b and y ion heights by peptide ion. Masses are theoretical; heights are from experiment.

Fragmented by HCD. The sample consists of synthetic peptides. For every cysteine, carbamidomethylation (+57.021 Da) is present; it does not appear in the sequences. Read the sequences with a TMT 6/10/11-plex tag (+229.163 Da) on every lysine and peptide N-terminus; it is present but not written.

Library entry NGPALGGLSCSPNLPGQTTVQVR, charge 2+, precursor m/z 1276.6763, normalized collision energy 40
175.119	400	y1
274.187	80	y2
344.213	779	b1
401.235	599	b2
402.246	190	y3
498.287	230	b3
501.314	140	y4
569.324	889	b4
602.362	140	y5
682.409	519	b5
703.410	120	y6
739.430	270	b6
796.451	440	b7
831.468	60	y7
888.490	100	y8
909.536	230	b8
985.543	999	y9
996.568	190	b9
1098.627	180	y10
1156.598	100	b10
1212.670	70	y11
1243.630	150	b11
1309.722	440	y12
1396.754	150	y13
1454.726	150	b13
1556.785	90	y14
1567.810	70	b14
1643.817	150	y15
1813.922	60	y17
1870.944	150	y18
1984.028	40	y19

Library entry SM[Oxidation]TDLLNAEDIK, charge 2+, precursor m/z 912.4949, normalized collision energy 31
317.202	150	b1
376.276	500	y1
464.238	60	b2
489.360	999	y2
565.285	30	b3
604.387	210	y3
680.312	260	b4
733.429	120	y4
793.396	110	b5
804.466	150	y5
906.480	120	b6
918.509	260	y6
1020.523	70	b7
1031.593	160	y7
1091.560	40	b8
1144.677	310	y8
1220.603	50	b9
1259.704	130	y9
1335.630	190	b10
1360.752	60	y10
1448.714	40	b11
1507.787	10	y11

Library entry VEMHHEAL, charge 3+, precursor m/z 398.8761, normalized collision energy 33
132.102	430	y1
203.139	80	y2
329.239	160	b1
363.694	80	b4^2
432.223	689	b5^2
458.281	370	b2
469.241	20	y4
496.745	779	b6^2
532.263	210	b7^2
589.322	350	b3
726.381	999	b4

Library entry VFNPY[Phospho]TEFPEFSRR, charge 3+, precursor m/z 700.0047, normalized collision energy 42
166.114	10	y2^2
175.119	410	y1
209.630	20	y3^2
283.164	160	y4^2
329.239	370	b1
331.220	20	y2
347.685	20	y5^2
396.212	410	y6^2
418.252	30	y3
469.746	180	y7^2
476.307	340	b2
534.267	20	y8^2
565.320	50	y4
584.791	40	y9^2
590.350	999	b3
687.403	30	b4
694.363	30	y5
754.832	20	y11^2
791.416	90	y6
930.432	30	b5
938.484	20	y7
1031.480	10	b6
1160.523	20	b7
1168.575	10	y9

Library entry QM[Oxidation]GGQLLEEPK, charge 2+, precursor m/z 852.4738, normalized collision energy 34
358.229	230	b1
376.276	80	y1
473.328	999	y2
505.264	40	b2
562.286	10	b3
602.371	170	y3
619.307	20	b4
731.414	150	y4
747.366	70	b5
844.498	150	y5
860.450	60	b6
957.582	50	y6
973.534	40	b7
1085.640	10	y7
1102.576	50	b8
1142.662	20	y8
1199.683	40	y9
1231.619	70	b9
1346.719	10	y10

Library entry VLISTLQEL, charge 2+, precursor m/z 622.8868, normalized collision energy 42
132.102	250	y1
261.145	20	y2
329.239	490	b1
442.323	999	b2
555.407	599	b3
642.439	500	b4
743.486	569	b5
856.570	90	b6
984.629	30	b7

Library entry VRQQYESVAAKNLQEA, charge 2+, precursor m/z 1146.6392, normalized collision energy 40
329.239	370	b1
485.340	400	b2
613.398	200	b3
741.457	190	b4
860.001	440	b11^2
917.023	999	b12^2
931.541	140	y6
973.565	220	b13^2
1002.578	150	y7
1033.563	370	b6
1037.594	200	b14^2
1073.615	180	y8
1120.595	120	b7
1290.700	120	b9
1361.737	230	b10

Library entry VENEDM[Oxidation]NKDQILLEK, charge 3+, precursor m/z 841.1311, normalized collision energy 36
329.239	619	b1
376.276	999	y1
458.281	490	b2
505.318	619	y2
544.332	80	y7^2
572.324	170	b3
618.402	649	y3
701.367	200	b4
717.869	50	b8^2
722.961	120	y8^2
731.486	709	y4
775.382	280	b9^2
779.982	170	y9^2
816.394	699	b5
839.411	150	b10^2
844.570	200	y5
853.500	100	y10^2
895.953	100	b11^2
911.013	20	y11^2
952.495	70	b12^2
972.629	390	y6
975.535	10	y12^2
1009.037	40	b13^2
1032.556	30	y13^2
1073.559	50	b14^2
1077.472	20	b7
1087.656	130	y7
1097.077	40	y14^2